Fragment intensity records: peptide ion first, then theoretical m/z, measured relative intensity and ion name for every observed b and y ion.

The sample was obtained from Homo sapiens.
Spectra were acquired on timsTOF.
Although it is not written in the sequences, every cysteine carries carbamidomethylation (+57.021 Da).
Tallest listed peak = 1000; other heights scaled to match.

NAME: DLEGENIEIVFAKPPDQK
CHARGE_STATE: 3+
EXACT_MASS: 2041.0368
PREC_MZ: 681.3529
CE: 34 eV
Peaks
mass:229.118 int:630 id:b2
mass:487.251 int:260 id:y4
mass:584.304 int:327 id:y5
mass:636.353 int:1000 id:y11^2
mass:692.895 int:570 id:y12^2
mass:712.399 int:352 id:y6
mass:749.917 int:1000 id:y13^2
mass:783.436 int:442 id:y7
mass:842.949 int:867 id:y15^2
mass:884.444 int:170 id:b16^2
mass:907.470 int:418 id:y16^2
mass:930.504 int:570 id:y8
mass:1029.573 int:206 id:y9
mass:1142.657 int:418 id:y10
mass:1271.699 int:188 id:y11

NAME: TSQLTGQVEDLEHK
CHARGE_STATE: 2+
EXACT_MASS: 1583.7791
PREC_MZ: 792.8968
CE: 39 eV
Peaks
mass:284.172 int:1000 id:y2
mass:317.146 int:883 id:b3
mass:413.214 int:547 id:y3
mass:430.230 int:693 id:b4
mass:526.298 int:336 id:y4
mass:531.277 int:555 id:b5
mass:588.299 int:263 id:b6
mass:641.325 int:745 id:y5
mass:716.357 int:963 id:b7
mass:770.368 int:767 id:y6
mass:815.426 int:613 id:b8
mass:869.436 int:365 id:y7
mass:997.495 int:745 id:y8
mass:1054.516 int:643 id:y9
mass:1155.564 int:876 id:y10
mass:1172.579 int:350 id:b11
mass:1268.648 int:438 id:y11
mass:1301.622 int:453 id:b12
mass:1438.681 int:591 id:b13

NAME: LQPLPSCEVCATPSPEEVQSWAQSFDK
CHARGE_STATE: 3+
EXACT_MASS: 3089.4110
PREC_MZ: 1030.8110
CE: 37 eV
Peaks
mass:242.150 int:493 id:b2
mass:452.287 int:521 id:b4
mass:496.240 int:714 id:y4
mass:598.291 int:593 id:y10^2
mass:624.299 int:400 id:y5
mass:695.336 int:750 id:y6
mass:775.860 int:450 id:y13^2
mass:796.402 int:264 id:b7
mass:867.902 int:379 id:y15^2
mass:881.415 int:657 id:y7
mass:918.426 int:1000 id:y16^2
mass:925.445 int:671 id:b8
mass:968.447 int:464 id:y8
mass:1024.513 int:207 id:b9
mass:1033.960 int:628 id:y18^2
mass:1083.494 int:543 id:y19^2
mass:1096.506 int:564 id:y9
mass:1148.015 int:628 id:y20^2
mass:1184.544 int:528 id:b10
mass:1255.581 int:214 id:b11
mass:1320.073 int:386 id:y23^2
mass:1356.629 int:764 id:b12
mass:1425.141 int:393 id:y25^2
mass:1540.713 int:250 id:b14

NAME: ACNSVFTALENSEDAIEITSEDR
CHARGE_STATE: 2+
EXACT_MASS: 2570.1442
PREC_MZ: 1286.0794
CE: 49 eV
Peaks
mass:419.188 int:1000 id:y3
mass:1093.498 int:391 id:b10
mass:1207.541 int:700 id:b11
mass:1277.586 int:545 id:y11
mass:1294.573 int:691 id:b12
mass:1364.618 int:218 id:y12

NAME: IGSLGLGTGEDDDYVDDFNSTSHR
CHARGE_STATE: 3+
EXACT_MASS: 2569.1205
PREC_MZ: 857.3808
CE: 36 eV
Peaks
mass:258.145 int:271 id:b3
mass:428.250 int:365 id:b5
mass:482.218 int:977 id:y8^2
mass:500.258 int:323 id:y4
mass:541.334 int:547 id:b6
mass:587.290 int:359 id:y5
mass:598.356 int:1000 id:b7
mass:670.797 int:618 id:y11^2
mass:699.404 int:447 id:b8
mass:785.824 int:365 id:y13^2
mass:848.401 int:271 id:y7
mass:936.369 int:847 id:y16^2
mass:963.428 int:424 id:y8
mass:986.893 int:465 id:y17^2
mass:1015.404 int:600 id:y18^2
mass:1071.946 int:394 id:y19^2
mass:1078.455 int:353 id:y9
mass:1100.457 int:306 id:y20^2
mass:1177.523 int:447 id:y10
mass:1200.515 int:500 id:y22^2
mass:1230.548 int:406 id:b13
mass:1393.612 int:400 id:b14

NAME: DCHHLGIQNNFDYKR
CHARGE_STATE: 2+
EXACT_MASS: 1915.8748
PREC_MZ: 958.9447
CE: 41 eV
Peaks
mass:466.277 int:454 id:y3
mass:581.304 int:948 id:y4
mass:663.267 int:361 id:b5
mass:720.288 int:670 id:b6
mass:956.458 int:773 id:y7
mass:961.431 int:1000 id:b8
mass:1197.601 int:619 id:y9
mass:1254.623 int:577 id:y10
mass:1504.766 int:608 id:y12

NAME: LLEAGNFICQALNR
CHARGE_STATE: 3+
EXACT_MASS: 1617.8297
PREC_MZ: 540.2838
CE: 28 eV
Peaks
mass:289.162 int:613 id:y2
mass:356.218 int:336 id:b3
mass:402.246 int:737 id:y3
mass:427.255 int:978 id:b4
mass:473.283 int:679 id:y4
mass:484.277 int:387 id:b5
mass:511.266 int:795 id:y8^2
mass:598.320 int:562 id:b6
mass:601.342 int:380 id:y5
mass:632.317 int:365 id:y11^2
mass:696.838 int:1000 id:y12^2
mass:745.388 int:285 id:b7
mass:761.372 int:825 id:y6
mass:858.472 int:745 id:b8
mass:874.456 int:920 id:y7
mass:1021.525 int:657 id:y8
mass:1146.561 int:299 id:b10
mass:1192.589 int:343 id:y10